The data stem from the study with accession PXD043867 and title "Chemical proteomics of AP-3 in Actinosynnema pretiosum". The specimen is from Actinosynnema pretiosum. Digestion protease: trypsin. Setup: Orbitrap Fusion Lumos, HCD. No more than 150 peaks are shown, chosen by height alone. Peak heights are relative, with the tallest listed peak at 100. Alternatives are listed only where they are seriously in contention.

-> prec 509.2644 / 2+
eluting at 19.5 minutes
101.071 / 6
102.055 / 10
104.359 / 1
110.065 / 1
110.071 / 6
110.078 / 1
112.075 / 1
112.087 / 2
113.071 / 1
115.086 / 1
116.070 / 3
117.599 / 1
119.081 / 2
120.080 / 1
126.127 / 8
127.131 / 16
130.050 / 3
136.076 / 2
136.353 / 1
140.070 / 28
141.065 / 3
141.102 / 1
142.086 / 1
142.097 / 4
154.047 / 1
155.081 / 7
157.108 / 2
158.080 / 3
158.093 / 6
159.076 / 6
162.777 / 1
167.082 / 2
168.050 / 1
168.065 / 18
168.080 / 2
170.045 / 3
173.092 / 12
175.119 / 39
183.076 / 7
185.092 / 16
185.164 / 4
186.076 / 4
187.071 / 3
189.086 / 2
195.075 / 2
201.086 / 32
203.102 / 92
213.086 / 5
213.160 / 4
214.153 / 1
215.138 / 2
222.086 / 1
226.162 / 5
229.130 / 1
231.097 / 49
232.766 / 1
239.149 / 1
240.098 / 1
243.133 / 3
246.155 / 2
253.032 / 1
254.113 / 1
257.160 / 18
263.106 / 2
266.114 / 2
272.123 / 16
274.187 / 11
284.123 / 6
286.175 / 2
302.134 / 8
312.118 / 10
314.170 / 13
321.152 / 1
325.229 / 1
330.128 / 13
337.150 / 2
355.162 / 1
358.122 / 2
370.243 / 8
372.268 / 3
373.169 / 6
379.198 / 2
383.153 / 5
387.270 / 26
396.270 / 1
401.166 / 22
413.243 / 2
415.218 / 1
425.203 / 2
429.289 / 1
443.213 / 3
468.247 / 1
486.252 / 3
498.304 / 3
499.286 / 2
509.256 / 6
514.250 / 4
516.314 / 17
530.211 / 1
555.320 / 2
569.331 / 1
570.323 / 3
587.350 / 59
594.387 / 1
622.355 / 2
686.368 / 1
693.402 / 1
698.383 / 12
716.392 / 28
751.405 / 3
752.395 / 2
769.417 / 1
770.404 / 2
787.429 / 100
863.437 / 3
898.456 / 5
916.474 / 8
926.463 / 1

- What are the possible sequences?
  TEAEAEIVR
Reliability: 99%
Next best: -

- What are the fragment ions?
  787.429 → y7+
203.102 → a2+
587.350 → y5+
231.097 → b2+
175.119 → y1+
201.086 → internal EA
716.392 → y6+
387.270 → y3+
401.166 → internal EAEA
257.160 → y2-NH3+
516.314 → y4+
272.123 → internal AEA
314.170 → internal AEI
330.128 → internal EAE
173.092 → internal EA-CO
698.383 → y6-H2O+
274.187 → y2+
102.055 → imm(E)
312.118 → internal EAE-H2O
916.474 → y8+
302.134 → b3+
370.243 → y3-NH3+
183.076 → internal EA-H2O
284.123 → b3-H2O+
158.093 → y1-NH3+
898.456 → y8-H2O+
213.086 → b2-H2O+
185.164 → internal IV-CO
213.160 → internal IV
498.304 → y4-H2O+
570.323 → y5-NH3+
243.133 → internal EI
443.213 → internal EAEI
215.138 → internal EI-CO
112.087 → imm(R-NH3)
770.404 → y7-NH3+
499.286 → y4-NH3+
157.108 → y1-H2O+
769.417 → y7-H2O+
254.113 → internal AEA-H2O